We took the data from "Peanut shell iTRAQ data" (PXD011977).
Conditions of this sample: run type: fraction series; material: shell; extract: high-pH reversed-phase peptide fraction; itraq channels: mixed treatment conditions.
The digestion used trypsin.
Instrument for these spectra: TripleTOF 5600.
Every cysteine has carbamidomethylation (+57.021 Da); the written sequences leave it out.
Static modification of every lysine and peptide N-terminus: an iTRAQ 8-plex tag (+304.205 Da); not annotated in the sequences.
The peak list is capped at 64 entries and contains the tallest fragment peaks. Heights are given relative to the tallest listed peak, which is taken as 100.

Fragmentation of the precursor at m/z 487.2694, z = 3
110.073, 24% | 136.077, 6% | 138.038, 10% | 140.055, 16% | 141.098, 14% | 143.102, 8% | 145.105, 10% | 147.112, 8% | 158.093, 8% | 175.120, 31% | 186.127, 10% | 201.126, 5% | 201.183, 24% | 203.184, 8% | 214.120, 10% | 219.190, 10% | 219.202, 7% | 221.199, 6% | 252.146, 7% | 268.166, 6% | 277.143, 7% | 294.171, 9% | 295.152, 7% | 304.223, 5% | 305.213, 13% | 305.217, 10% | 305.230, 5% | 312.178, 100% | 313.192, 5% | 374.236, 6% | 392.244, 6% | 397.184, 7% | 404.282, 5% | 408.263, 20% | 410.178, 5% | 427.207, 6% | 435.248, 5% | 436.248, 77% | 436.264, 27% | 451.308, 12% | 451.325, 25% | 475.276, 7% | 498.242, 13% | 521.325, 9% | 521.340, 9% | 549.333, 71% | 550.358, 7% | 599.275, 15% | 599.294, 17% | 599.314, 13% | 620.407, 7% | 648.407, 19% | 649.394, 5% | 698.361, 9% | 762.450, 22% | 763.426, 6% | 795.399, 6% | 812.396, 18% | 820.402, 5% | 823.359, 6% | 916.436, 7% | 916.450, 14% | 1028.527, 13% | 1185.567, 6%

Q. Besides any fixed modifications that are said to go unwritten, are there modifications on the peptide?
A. Negative.

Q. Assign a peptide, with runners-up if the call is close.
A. MLVNVTADHR
Conf.: almost certain

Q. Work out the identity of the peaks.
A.
110.073	Imm-H
158.093	y1-NH3
175.120	y1
214.120	VN internal
295.152	y2-NH3
305.213	tag ion
312.178	y2
408.263	a1
410.178	y3-NH3
427.207	y3
436.248	b1
498.242	y4
521.340	a2
549.333	b2
599.294	y5
620.407	a3
648.407	b3
698.361	y6
762.450	b4
812.396	y7